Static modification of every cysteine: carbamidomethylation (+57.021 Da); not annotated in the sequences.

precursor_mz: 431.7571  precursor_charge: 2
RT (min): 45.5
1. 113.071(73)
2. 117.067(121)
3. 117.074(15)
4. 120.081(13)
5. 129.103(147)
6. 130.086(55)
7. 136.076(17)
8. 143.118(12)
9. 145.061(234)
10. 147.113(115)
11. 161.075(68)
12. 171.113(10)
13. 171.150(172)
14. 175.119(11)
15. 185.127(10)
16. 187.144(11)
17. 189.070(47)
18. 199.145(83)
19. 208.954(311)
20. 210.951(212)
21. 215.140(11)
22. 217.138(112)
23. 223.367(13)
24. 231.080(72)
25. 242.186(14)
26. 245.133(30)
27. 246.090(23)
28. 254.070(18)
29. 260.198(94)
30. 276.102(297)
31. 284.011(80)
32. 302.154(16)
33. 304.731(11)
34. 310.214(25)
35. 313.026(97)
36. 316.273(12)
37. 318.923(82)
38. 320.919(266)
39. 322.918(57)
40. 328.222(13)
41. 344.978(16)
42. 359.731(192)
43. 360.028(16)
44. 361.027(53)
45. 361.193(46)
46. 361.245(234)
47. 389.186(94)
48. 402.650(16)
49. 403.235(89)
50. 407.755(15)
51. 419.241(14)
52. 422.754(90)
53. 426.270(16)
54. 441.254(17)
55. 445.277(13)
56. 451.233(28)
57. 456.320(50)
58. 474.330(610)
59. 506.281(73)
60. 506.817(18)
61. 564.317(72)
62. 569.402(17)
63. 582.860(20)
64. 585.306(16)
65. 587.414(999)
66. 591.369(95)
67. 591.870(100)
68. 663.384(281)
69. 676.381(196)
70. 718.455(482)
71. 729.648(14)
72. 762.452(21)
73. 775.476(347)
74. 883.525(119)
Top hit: SGMILTLK, probability 0.99
Elemental formula: C38H71N9O11S; Theoretical neutral mass: 861.4994 Da; Error: +0.3 ppm; Intensity explained: 61%; Protein: Zinc phosphodiesterase ELAC protein 2 (ELAC2, Q9BQ52); Species: Homo sapiens; Measured neutral mass: 861.500 Da
Assigned peaks:
y1	147.113
y2	260.198
y3	361.245
y4	474.330
y5	587.414
y6	718.455
y6^2+	359.731
y7	775.476
b2	145.061
b3	276.102
b4	389.186
y1-18	129.103
y1-17	130.086
y2-18	242.186
y4-18	456.320
y5-18	569.402
b6-18	585.306
a2	117.067
a4	361.193
precursor-18^2+	422.754
int. GM-28	161.075
int. LT-28	187.144
int. GM	189.070
int. LT	215.140
int. MI-28	217.138
int. MI	245.133
int. GMI	302.154
int. ILT-18	310.214
int. ILT	328.222

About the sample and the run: Sample source (organism): Homo sapiens. Fragmentation = HCD.